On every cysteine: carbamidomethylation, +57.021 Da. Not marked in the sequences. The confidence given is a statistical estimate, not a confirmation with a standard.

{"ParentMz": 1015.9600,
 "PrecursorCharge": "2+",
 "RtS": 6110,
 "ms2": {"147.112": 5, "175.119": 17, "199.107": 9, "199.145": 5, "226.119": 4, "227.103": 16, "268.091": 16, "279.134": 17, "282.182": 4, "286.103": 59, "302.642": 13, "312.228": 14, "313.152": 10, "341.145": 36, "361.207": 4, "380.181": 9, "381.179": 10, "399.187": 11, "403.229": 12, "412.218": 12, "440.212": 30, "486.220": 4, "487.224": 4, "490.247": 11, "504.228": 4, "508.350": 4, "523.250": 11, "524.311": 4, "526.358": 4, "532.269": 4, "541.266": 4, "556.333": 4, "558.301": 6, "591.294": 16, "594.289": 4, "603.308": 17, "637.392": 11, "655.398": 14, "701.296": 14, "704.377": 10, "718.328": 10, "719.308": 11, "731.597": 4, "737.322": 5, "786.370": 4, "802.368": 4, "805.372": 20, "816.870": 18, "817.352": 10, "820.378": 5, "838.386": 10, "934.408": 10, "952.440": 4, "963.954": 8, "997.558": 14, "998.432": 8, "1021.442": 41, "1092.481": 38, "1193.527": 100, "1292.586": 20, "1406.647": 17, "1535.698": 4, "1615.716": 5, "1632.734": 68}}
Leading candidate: (+42.01)-ENLPENVTASESDAEVER, 0.99
Mods: acetylation on the N-terminus
Chemical formula: C82H131N23O37
Theoretical neutral mass: 2029.9076 Da
Mass error: -1.1 ppm
Organism: Homo sapiens
Neutral mass: 2029.905 Da
Annotated peaks:
y1: 175.119
int. PE-CO: 199.107
int. PE: 227.103
b2-H2O: 268.091
b2: 286.103
int. PEN: 341.145
b3-H2O: 381.179
b3: 399.187
y3: 403.229
int. PENV: 440.212
y4: 532.269
y5: 603.308
y6: 718.328
y7: 805.372
y15++: 816.870
b7-H2O: 820.378
b7: 838.386
y8: 934.408
y9: 1021.442
y10: 1092.481
y11: 1193.527
y12: 1292.586
y13: 1406.647
y15-NH3: 1615.716
y15: 1632.734

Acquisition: Sampled organism(s): Homo sapiens. Recorded for this sample: strain: OVISE; material: cultured cells; genotype: ARID1A mutant with tet-inducible wild-type ARID1A; treatment: vehicle (DMSO); time: 96 h; medium: RPMI 1640 with 10% fetal calf serum. enzyme=trypsin. Fragmentation: HCD.